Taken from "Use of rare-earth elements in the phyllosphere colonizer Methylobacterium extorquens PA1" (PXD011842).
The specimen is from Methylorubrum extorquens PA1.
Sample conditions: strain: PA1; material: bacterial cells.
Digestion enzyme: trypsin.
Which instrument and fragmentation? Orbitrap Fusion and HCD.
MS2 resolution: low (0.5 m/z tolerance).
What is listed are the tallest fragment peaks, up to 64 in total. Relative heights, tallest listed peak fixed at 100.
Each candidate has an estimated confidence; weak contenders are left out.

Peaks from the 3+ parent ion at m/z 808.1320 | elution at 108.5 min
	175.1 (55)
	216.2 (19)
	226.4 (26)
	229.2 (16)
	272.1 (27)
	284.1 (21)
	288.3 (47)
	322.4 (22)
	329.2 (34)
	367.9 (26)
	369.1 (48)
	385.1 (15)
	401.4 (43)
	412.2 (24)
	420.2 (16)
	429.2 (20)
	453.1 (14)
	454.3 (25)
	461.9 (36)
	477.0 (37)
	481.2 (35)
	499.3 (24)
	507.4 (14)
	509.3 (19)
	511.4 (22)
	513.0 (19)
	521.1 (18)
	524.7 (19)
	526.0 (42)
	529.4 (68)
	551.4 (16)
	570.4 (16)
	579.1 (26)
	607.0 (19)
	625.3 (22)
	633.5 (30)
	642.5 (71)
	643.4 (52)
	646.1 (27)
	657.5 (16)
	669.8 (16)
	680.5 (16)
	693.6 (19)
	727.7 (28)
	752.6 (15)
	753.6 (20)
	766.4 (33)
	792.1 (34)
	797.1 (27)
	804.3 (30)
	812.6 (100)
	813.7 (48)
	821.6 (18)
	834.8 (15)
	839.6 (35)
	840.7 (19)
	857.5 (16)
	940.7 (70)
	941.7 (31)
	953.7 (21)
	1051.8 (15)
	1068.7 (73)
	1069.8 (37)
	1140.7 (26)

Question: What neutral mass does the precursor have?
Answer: With 1.00728 as the proton mass, (m/z − 1.00728) × 3 = 2421.374 Da.

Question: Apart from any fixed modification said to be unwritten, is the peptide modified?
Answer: No, nothing to report.

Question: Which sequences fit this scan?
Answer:
1. QSLGISALSLANQAQQGILQLLR | firm, 99%

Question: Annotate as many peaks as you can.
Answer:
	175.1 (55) [y(1)]
	216.2 (19) [b(2)]
	226.4 (26) [?]
	229.2 (16) [?]
	272.1 (27) [?]
	284.1 (21) [?]
	288.3 (47) [y(2)]
	322.4 (22) [?]
	329.2 (34) [b(3)]
	367.9 (26) [?]
	369.1 (48) [?]
	385.1 (15) [?]
	401.4 (43) [y(3)]
	412.2 (24) [?]
	420.2 (16) [?]
	429.2 (20) [?]
	453.1 (14) [?]
	454.3 (25) [?]
	461.9 (36) [?]
	477.0 (37) [?]
	481.2 (35) [?]
	499.3 (24) [b(5)]
	507.4 (14) [?]
	509.3 (19) [?]
	511.4 (22) [y(4)-H2O]
	513.0 (19) [?]
	521.1 (18) [?]
	524.7 (19) [?]
	526.0 (42) [?]
	529.4 (68) [y(4)]
	551.4 (16) [?]
	570.4 (16) [y(10)++]
	579.1 (26) [?]
	607.0 (19) [?]
	625.3 (22) [?]
	633.5 (30) [b(13)-H2O++]
	642.5 (71) [y(5)]
	643.4 (52) [?]
	646.1 (27) [?]
	657.5 (16) [b(7)]
	669.8 (16) [?]
	680.5 (16) [?]
	693.6 (19) [?]
	727.7 (28) [?]
	752.6 (15) [?]
	753.6 (20) [?]
	766.4 (33) [?]
	792.1 (34) [?]
	797.1 (27) [b(16)-H2O++]
	804.3 (30) [?]
	812.6 (100) [y(7)]
	813.7 (48) [y(7) isotope]
	821.6 (18) [?]
	834.8 (15) [b(17)++]
	839.6 (35) [?]
	840.7 (19) [?]
	857.5 (16) [b(9)]
	940.7 (70) [y(8)]
	941.7 (31) [y(8) isotope]
	953.7 (21) [y(18)-H2O++ or b(10)-NH3]
	1051.8 (15) [?]
	1068.7 (73) [y(9)]
	1069.8 (37) [y(9) isotope]
	1140.7 (26) [?]

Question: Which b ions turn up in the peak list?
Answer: b2, b3, b5, b7, b9 and b17.

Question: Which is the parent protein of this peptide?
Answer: Flagellin (BK022_22730, A0A1S1P4T3), residues 377 to 399; it is shared, with other genes numbering 1.

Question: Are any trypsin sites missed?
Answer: None were missed.

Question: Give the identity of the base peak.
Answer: The ion y(7) accounts for m/z 812.6: the last 7 residues (GILQLLR), charge 1+.